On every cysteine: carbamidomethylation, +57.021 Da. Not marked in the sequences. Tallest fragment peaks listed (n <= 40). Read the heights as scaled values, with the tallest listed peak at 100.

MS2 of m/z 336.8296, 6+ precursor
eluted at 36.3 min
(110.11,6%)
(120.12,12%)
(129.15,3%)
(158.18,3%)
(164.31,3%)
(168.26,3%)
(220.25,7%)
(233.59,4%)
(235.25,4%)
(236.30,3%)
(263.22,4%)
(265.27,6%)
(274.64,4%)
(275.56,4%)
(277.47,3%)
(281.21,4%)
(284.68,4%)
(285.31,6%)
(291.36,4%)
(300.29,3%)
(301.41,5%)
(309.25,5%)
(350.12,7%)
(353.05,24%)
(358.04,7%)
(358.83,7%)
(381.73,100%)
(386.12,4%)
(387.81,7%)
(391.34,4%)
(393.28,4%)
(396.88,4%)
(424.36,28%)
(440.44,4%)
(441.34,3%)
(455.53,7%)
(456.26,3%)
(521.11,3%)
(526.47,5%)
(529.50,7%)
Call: LGRNEKFDFGHWGHCR (confidence 98%)
Modified residues: only the fixed ones
Formula: C89H126N30O23S
Matched intensity: 21%
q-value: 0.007
Precursor neutral mass: 2014.934 Da
Order not fixed by the main ion series: L1-D8, F9-R16
Matched peaks:
  353.05 y8(3+)
  424.36 b4-NH3
  110.11 H immonium
  120.12 F immonium

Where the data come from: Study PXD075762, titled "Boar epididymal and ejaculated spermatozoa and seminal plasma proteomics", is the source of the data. Origin (species): Sus scrofa domesticus. Sample details: strain: Pietrain; material: ejaculated spermatozoa; health: mature fertile; fraction: gel band 19; extract: SDS extraction, SDS-PAGE in-gel tryptic digest. Peptides were produced with trypsin as the protease. MS2 spectra: CID, acquired on LTQ Orbitrap Velos. The fragment scans are low resolution (about ±0.5 m/z).